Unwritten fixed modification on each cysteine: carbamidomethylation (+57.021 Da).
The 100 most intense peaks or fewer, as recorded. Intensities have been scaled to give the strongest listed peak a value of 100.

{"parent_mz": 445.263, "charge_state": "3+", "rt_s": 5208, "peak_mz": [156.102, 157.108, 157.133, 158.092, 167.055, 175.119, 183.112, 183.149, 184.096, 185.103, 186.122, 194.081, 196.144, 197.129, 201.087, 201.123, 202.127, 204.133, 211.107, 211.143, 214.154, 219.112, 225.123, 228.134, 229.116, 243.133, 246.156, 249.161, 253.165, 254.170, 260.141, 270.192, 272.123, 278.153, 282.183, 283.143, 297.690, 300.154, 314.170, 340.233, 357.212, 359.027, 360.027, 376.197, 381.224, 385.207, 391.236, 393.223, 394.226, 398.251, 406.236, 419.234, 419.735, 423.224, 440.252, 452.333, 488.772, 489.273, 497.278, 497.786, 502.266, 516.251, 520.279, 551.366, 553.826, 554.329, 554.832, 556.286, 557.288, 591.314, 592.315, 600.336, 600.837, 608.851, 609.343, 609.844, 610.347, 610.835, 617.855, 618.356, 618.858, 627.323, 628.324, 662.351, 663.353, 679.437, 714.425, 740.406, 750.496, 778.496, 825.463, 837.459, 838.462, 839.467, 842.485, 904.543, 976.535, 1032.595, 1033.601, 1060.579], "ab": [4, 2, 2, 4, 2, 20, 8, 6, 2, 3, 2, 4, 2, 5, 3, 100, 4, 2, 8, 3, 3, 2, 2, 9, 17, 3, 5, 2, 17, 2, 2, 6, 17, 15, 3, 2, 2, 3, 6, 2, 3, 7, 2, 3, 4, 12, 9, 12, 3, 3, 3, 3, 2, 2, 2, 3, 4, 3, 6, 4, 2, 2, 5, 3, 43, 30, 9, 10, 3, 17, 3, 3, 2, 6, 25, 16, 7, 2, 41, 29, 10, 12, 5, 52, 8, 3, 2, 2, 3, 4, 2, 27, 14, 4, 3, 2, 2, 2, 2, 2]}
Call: VQIRPIAYFAR (prob. 0.99)
Calculated monoisotopic mass: 1332.7666 Da
Bonds covered: 9 of 10
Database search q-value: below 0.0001
Measured neutral mass: 1332.767 Da
Peak annotations:
157.11 y1-H2O
158.09 y1-NH3
175.12 y1
211.11 b2-NH3
228.13 b2
246.16 y2
249.16 b4++
282.18 int. PIA
297.69 b5++
376.20 y3-NH3
393.22 y3
394.23 y3 isotope
398.25 int. QIR
419.23 y7++
419.74 y7++ isotope
488.77 y8-NH3++
489.27 y8-NH3++ isotope
553.83 y9++
554.33 y9++ isotope
554.83 y9++ 2nd isotope
556.29 y4
557.29 y4 isotope
592.32 int. PIAYF
609.34 y10-NH3++
609.84 y10-NH3++ isotope
610.35 y10-NH3++ 2nd isotope
617.86 y10++
618.36 y10++ isotope
618.86 y10++ 2nd isotope
627.32 y5
628.32 y5 isotope
663.35 int. PIAYFA
740.41 y6
750.50 a7
778.50 b7
837.46 y7
838.46 y7 isotope
839.47 y7 2nd isotope
976.54 y8-NH3
Apparently also in the isolation window: DLAAELMK (2+, m/z 445.74): b2 229.12, y2 278.15, b3 300.15, y3 391.24, y4 520.28, y5 591.31, y6 662.35

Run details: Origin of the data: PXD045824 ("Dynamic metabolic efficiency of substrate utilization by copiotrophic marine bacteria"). Organisms in this study: Alteromonas macleodii and Ruegeria pomeroyi DSS-3. Sample conditions: strain: DSS-3; material: cells; medium: acetate. Proteolytic enzyme: trypsin. The spectra were recorded on Orbitrap Fusion.